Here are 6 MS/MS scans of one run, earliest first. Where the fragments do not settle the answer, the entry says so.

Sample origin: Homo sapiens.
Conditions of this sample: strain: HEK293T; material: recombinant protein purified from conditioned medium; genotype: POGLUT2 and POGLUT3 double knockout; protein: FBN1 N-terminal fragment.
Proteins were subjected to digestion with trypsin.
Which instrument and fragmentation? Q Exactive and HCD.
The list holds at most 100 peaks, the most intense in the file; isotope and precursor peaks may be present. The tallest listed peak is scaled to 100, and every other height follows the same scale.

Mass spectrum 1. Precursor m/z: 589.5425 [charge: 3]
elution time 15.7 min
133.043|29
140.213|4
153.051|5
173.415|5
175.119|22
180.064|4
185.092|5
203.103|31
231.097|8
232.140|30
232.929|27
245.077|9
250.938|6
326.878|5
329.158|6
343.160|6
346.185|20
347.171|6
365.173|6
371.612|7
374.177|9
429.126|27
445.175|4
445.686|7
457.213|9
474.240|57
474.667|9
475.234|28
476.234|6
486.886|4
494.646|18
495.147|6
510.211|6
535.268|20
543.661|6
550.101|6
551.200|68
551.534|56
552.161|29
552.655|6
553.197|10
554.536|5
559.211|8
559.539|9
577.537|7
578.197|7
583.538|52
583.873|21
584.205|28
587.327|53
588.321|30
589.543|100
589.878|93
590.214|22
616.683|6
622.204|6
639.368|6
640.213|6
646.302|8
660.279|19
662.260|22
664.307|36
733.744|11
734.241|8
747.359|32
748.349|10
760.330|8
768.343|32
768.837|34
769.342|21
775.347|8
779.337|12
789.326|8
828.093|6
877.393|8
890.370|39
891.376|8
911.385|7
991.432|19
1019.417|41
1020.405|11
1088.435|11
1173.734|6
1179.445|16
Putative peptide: DGKNC(cam)EDMDEC(cam)SIR + a calcium ion in place of two protons (+37.947 Da) (site open) (fairly confident, 90%)
Taxon: Homo sapiens
Fragment ions: 589.543: precursor^3+, 589.878: precursor^3+ isotope, 551.200: y13^3+, 551.534: y13^3+ isotope, 583.538: precursor-H2O^3+, 664.307: y5, 552.161: b9^2+, 133.043: immonium C(cam), 584.205: precursor-H2O^3+ 2nd isotope, 429.126: b7^2+, 590.214: precursor^3+ 2nd isotope, 175.119: y1, 583.873: precursor-H2O^3+ isotope, 535.268: y4, 494.646: b8^2+, 779.337: y6, 733.744: y11^2+, 734.241: y11^2+ isotope, 646.302: y5-H2O, 371.612: b6^2+, 495.147: b8^2+ isotope, 616.683: b10^2+

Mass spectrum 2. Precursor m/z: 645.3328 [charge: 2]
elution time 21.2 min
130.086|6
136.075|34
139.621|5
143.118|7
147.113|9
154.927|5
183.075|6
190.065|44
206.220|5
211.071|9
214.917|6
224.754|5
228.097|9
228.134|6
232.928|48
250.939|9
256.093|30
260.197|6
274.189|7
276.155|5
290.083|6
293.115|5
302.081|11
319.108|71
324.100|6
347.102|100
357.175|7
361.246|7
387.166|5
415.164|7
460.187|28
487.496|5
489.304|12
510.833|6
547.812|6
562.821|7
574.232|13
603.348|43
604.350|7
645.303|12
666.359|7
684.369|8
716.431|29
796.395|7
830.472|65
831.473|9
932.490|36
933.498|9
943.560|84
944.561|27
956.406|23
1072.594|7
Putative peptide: (cam)-C(cam)EININGATLK (fairly confident, 90%)
Modified residues: carbamidomethylation on the N-terminus and carbamidomethylation on C1 | Calculated monoisotopic mass: 1288.6445 Da | Error: +5.0 ppm | Explained intensity: 62% | Taxon: Homo sapiens
Fragment ions: 347.102: b2, 943.560: y9, 319.108: a2, 830.472: y8, 190.065: a1, 603.348: y6, 716.431: y7, 460.187: b3, 944.561: y9 isotope, 574.232: b4, 489.304: y5, 147.113: y1, 831.473: y8 isotope, 1072.594: y10, 604.350: y6 isotope, 357.175: int EIN, 361.246: y3, 228.134: int IN, 260.197: y2, 130.086: y1-NH3

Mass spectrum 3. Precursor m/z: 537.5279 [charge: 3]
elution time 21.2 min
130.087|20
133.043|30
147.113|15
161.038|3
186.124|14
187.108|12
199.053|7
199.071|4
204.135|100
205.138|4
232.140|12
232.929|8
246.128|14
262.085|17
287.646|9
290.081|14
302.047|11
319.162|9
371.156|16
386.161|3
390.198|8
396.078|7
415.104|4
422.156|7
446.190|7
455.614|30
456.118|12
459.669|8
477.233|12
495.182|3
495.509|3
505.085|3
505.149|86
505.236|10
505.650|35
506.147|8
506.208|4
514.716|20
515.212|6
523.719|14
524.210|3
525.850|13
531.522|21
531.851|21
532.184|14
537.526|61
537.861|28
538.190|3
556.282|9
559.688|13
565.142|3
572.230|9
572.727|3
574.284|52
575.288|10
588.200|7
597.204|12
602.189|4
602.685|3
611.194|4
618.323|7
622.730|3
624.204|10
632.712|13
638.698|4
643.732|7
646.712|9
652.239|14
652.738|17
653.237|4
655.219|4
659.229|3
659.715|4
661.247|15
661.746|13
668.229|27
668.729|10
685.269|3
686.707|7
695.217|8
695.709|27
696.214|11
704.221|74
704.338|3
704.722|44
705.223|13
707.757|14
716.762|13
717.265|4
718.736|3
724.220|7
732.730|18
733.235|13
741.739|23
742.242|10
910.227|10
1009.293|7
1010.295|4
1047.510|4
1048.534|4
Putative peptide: C(cam)EC(cam)DMGFVPSADGK + a calcium ion in place of two protons (+37.947 Da) (site open) (fairly confident, 90%)
Taxon: Homo sapiens
Fragment ions: 204.135: y2, 537.526: precursor^3+, 574.284: y6, 133.043: a1, 537.861: precursor^3+ isotope, 531.522: precursor-H2O^3+, 130.087: y1-NH3, 262.085: a2, 652.738: y12-NH3^2+, 371.156: int PSAD, 147.113: y1, 661.247: y12^2+, 290.081: b2, 186.124: y2-H2O, 652.239: y12-H2O^2+, 716.762: y13-H2O^2+, 661.746: y12^2+ isotope, 477.233: y5, 187.108: y2-NH3, 575.288: y6 isotope, 319.162: y3, 287.646: y6^2+, 572.230: y11-H2O^2+, 390.198: y4, 653.237: y12-NH3^2+ isotope, 717.265: y13-H2O^2+ isotope, 205.138: y2 isotope, 572.727: y11-H2O^2+ isotope

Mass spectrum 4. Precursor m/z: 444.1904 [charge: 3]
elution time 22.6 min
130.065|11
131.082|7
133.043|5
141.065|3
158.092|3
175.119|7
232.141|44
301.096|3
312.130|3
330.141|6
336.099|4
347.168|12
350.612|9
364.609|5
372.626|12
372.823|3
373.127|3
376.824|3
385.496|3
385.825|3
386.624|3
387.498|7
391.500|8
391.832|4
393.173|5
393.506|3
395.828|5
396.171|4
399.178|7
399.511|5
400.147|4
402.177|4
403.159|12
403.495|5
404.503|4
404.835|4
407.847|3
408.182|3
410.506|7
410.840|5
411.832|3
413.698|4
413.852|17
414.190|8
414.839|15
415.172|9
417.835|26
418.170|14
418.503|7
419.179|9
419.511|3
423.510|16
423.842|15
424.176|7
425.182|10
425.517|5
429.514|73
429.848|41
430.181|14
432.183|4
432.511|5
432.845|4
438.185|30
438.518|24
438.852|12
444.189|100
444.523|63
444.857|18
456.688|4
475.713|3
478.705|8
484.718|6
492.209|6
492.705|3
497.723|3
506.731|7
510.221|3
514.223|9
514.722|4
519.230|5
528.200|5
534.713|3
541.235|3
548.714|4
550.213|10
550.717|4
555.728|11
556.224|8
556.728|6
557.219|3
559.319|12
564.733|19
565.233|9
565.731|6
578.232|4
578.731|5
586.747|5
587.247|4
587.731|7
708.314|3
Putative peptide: none found

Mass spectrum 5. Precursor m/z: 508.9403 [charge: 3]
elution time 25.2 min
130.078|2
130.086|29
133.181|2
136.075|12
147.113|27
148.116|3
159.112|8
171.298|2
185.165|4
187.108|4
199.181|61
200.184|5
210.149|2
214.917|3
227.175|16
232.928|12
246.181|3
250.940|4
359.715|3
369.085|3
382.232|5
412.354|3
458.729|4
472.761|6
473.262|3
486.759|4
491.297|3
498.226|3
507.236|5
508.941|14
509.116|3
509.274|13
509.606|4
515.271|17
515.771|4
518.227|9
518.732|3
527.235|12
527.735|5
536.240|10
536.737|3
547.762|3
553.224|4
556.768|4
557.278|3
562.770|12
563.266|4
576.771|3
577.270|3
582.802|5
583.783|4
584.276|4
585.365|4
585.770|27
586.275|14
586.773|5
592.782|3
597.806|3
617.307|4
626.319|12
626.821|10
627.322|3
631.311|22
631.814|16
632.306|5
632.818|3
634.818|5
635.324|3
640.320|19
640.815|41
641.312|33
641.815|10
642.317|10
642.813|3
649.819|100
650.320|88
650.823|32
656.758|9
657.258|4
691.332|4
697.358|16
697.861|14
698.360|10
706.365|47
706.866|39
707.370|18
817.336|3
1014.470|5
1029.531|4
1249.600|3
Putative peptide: LLSVVPVPEGYSVK, carrying a calcium ion in place of two protons (+37.947 Da) at an undetermined site (fairly confident, 90%)
Taxon: Homo sapiens
Fragment ions: 649.819: y12^2+, 650.320: y12^2+ isotope, 199.181: a2, 706.365: y13^2+, 640.815: y12-H2O^2+, 706.866: y13^2+ isotope, 641.312: y12-H2O^2+ isotope, 650.823: y12^2+ 2nd isotope, 130.086: y1-NH3, 147.113: y1, 707.370: y13^2+ 2nd isotope, 697.358: y13-H2O^2+, 227.175: b2, 697.861: y13-H2O^2+ isotope, 508.941: precursor^3+, 509.274: precursor^3+ isotope, 136.075: immonium Y, 642.317: y12-H2O^2+ 3rd isotope, 698.360: y13-H2O^2+ 2nd isotope, 641.815: y12-H2O^2+ 2nd isotope, 159.112: int SV-CO, 507.236: y9^2+, 200.184: a2 isotope, 509.606: precursor^3+ 2nd isotope, 1029.531: b10, 187.108: int SV, 556.768: y10^2+, 547.762: y10-H2O^2+, 246.181: y2, 817.336: y7, 498.226: y9-H2O^2+, 148.116: y1 isotope

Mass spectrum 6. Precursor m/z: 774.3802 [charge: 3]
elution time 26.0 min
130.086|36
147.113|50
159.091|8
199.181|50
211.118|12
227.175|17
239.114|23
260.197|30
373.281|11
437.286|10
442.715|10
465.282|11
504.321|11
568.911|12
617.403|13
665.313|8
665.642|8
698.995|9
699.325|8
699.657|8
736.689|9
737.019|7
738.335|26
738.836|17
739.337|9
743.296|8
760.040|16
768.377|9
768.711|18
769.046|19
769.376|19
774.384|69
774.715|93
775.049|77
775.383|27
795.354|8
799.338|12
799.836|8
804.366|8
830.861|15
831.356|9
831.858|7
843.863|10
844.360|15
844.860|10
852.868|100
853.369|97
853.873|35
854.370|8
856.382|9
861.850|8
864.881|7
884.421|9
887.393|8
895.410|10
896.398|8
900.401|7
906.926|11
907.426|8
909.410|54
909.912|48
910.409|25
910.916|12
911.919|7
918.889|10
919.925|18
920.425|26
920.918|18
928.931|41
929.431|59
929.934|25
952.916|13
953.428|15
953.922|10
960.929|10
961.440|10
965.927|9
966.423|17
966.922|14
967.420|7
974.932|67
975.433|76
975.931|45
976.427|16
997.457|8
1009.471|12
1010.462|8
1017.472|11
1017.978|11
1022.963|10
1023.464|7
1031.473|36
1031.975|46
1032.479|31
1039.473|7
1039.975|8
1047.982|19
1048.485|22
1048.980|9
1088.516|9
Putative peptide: IITHPNFNGNTLDNDIMLIK with a calcium ion in place of two protons (+37.947 Da); the site is not settled (fairly confident, 90%)
Taxon: Sus scrofa
Fragment ions: 852.868: b15^2+, 853.369: b15^2+ isotope, 774.715: precursor^3+ isotope, 775.049: precursor^3+ 2nd isotope, 975.433: b17^2+ isotope, 774.384: precursor^3+, 974.932: b17^2+, 929.431: y16^2+ isotope, 909.410: b16^2+, 147.113: y1, 199.181: a2, 909.912: b16^2+ isotope, 1031.975: b18^2+ isotope, 975.931: b17^2+ 2nd isotope, 928.931: y16^2+, 1031.473: b18^2+, 130.086: y1-NH3, 853.873: b15^2+ 2nd isotope, 1032.479: b18^2+ 2nd isotope, 260.197: y2, 775.383: precursor^3+ 3rd isotope, 920.425: y16-NH3^2+, 910.409: b16^2+ 2nd isotope, 929.934: y16^2+ 2nd isotope, 239.114: int TH, 1048.485: y18^2+ isotope, 769.376: precursor-NH3^3+ 2nd isotope, 1047.982: y18^2+, 769.046: precursor-NH3^3+ isotope, 768.711: precursor-NH3^3+, 919.925: y16-H2O^2+, 227.175: b2, 966.423: b17-NH3^2+, 976.427: b17^2+ 3rd isotope, 844.360: b15-NH3^2+, 966.922: b17-NH3^2+ isotope, 617.403: y5, 910.916: b16^2+ 3rd isotope, 211.118: int TH-CO, 465.282: b4, 504.321: y4, 373.281: y3, 437.286: a4, 843.863: b15-H2O^2+, 844.860: b15-NH3^2+ isotope, 1022.963: b18-NH3^2+, 442.715: y7^2+, 698.995: y18^3+, 1048.980: y18^2+ 2nd isotope, 965.927: b17-H2O^2+, 736.689: y19^3+, 768.377: precursor-H2O^3+, 884.421: y7, 699.325: y18^3+ isotope, 699.657: y18^3+ 2nd isotope, 665.642: y17^3+ isotope, 665.313: y17^3+, 854.370: b15^2+ 3rd isotope, 997.457: y17^2+, 1023.464: b18-NH3^2+ isotope, 737.019: y19^3+ isotope, 900.401: b16-H2O^2+, 967.420: b17-NH3^2+ 2nd isotope